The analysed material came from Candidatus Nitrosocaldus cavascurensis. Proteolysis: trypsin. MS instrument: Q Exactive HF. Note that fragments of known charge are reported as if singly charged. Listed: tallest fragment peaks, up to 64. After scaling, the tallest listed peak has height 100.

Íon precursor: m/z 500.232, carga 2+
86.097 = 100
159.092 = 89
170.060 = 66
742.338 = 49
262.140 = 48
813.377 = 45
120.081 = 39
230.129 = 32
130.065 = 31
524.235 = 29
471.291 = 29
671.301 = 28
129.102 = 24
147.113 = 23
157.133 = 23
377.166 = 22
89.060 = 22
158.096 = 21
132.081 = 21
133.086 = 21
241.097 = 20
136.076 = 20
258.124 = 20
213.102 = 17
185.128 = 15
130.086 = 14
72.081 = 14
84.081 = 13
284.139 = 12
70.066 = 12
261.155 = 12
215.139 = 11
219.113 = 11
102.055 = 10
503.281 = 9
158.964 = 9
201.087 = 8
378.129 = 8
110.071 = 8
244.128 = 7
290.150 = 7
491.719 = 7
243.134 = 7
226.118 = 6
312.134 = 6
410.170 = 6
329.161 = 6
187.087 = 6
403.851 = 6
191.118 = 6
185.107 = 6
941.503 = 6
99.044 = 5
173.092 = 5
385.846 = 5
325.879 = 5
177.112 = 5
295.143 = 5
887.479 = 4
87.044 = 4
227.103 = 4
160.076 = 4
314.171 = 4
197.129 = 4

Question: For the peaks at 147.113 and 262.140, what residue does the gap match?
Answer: gap=115.027; residue=aspartate (D); residue mass=115.027

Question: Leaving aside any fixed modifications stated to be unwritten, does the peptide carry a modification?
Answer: No, nothing to report.

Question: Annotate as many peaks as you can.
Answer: 147.113 -> y(1), 262.140 -> y(2), 377.166 -> y(3), 524.235 -> y(4), 671.301 -> y(5), 742.338 -> y(6), 813.377 -> y(7), 258.124 -> b(2), 329.161 -> b(3), 129.102 -> y(1)-H2O, 130.086 -> y(1)-NH3, 244.128 -> y(2)-H2O, 230.129 -> a(2), 491.719 -> precursor-NH3++, 191.118 -> int(AF-CO), 219.113 -> int(AF), 290.150 -> int(AAF), 295.143 -> int(FF), 378.129 -> int(FDD), 410.170 -> int(FFD), 84.081 -> K-NH3 immonium, 120.081 -> F immonium, 159.092 -> W immonium

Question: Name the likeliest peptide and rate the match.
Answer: WAAFFDDK (99%)

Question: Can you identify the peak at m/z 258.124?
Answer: At m/z 258.124 the ion is b(2), which denotes the first 2 residues (WA), charge 1+.

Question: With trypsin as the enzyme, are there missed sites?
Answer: None present.

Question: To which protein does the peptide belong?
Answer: Phosphate transport system permease protein (NCAV_1708, A0A2K5ATB5), residues 76 to 83.